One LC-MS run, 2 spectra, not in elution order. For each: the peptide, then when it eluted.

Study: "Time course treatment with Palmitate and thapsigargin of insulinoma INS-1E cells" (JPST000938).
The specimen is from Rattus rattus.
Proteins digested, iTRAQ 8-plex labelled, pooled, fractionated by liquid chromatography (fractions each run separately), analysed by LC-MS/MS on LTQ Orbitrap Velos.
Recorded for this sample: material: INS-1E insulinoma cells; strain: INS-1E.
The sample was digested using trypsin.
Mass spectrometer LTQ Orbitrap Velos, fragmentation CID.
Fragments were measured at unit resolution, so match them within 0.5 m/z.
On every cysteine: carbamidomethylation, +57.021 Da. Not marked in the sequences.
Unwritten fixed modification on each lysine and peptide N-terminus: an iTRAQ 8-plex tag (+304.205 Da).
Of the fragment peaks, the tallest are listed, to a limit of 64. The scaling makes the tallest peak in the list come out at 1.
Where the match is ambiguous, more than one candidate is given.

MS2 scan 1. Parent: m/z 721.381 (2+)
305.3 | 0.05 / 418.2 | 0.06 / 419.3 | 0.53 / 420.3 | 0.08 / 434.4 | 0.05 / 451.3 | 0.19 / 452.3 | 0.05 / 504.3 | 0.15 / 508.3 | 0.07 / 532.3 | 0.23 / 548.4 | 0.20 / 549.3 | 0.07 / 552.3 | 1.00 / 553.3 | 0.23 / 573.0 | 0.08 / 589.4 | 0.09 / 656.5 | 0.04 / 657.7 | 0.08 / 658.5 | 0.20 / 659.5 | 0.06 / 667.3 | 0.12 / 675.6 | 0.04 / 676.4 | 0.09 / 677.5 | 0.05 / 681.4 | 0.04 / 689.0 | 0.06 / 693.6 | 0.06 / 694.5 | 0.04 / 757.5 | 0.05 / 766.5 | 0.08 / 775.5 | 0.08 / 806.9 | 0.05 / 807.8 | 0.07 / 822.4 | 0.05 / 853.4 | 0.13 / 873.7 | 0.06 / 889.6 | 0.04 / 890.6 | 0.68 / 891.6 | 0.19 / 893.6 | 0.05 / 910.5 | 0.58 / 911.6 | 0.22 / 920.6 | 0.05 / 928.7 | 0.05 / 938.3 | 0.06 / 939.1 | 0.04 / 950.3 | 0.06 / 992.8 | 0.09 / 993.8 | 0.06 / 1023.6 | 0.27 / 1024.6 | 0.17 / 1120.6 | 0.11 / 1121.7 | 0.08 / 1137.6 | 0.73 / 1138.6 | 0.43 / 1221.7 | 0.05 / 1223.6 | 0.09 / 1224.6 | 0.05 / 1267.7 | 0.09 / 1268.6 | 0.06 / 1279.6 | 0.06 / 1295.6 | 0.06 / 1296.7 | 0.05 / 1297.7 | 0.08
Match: NIGSVDTFER, very high, 99%
Marked peaks:
b(1) 419.3
b(1) iso1 420.3
y(3) 451.3
y(3) iso1 452.3
a(2) 504.3
b(2) 532.3
y(4) 552.3
y(4) iso1 553.3
b(3) 589.4
b(4)-H2O 658.5
y(5) 667.3
b(4) 676.4
b(5)-H2O 757.5
y(6) 766.5
b(5) 775.5
y(7) 853.4
b(6) 890.6
b(6) iso1 891.6
y(8) 910.5
y(8) iso1 911.6
y(9) 1023.6
y(9) iso1 1024.6
b(8)-H2O 1120.6
b(9) 1267.7
b(9) iso1 1268.6
Elution time: 51.5 minutes

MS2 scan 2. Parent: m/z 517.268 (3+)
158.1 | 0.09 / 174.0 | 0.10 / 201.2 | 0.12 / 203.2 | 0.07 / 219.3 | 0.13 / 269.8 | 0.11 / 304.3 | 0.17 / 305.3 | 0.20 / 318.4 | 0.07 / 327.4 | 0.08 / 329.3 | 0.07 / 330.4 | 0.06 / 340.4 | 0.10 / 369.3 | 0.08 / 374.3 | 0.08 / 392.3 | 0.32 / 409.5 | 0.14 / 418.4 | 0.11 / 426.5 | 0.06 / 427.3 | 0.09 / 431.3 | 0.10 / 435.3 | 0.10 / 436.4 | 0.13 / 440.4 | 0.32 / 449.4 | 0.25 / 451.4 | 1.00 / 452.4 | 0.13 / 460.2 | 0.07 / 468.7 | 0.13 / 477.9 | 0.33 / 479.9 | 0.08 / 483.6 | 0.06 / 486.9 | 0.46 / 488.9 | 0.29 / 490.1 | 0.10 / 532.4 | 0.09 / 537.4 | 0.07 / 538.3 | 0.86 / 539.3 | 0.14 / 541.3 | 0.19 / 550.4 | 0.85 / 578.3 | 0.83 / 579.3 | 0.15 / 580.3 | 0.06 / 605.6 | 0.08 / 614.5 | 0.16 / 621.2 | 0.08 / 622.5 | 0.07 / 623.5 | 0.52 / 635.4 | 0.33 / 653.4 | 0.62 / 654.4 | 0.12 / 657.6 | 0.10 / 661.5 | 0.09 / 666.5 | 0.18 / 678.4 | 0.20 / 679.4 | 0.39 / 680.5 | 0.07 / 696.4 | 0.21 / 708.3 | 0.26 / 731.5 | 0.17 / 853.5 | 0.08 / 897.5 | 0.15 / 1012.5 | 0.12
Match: SGETW(diox)DSK, high, 90%
Marked peaks:
y(2) 2+ 269.8
y(3) 2+ 327.4
b(4) 2+ 340.4
b(1) 392.3
y(4)-H2O 2+ 427.3
b(2)-H2O 431.3
y(4) 2+ 436.4
b(5)-H2O 2+ 440.4
b(2) or b(5) 2+ 449.4
y(1) 451.4
y(1) iso1 452.4
y(5)-H2O 2+ 477.9
y(5) 2+ 486.9
y(2) 538.3
y(2) iso1 539.3
b(7)-H2O 2+ 541.3
a(3) or b(7) 2+ 550.4
b(3) 578.3
b(3) iso1 579.3
y(3)-H2O 635.4
y(3) 653.4
y(3) iso1 654.4
b(4) 679.4
b(4) iso1 680.5
y(4)-H2O 853.5
b(5) 897.5
b(6) 1012.5
Elution time: 17.4 minutes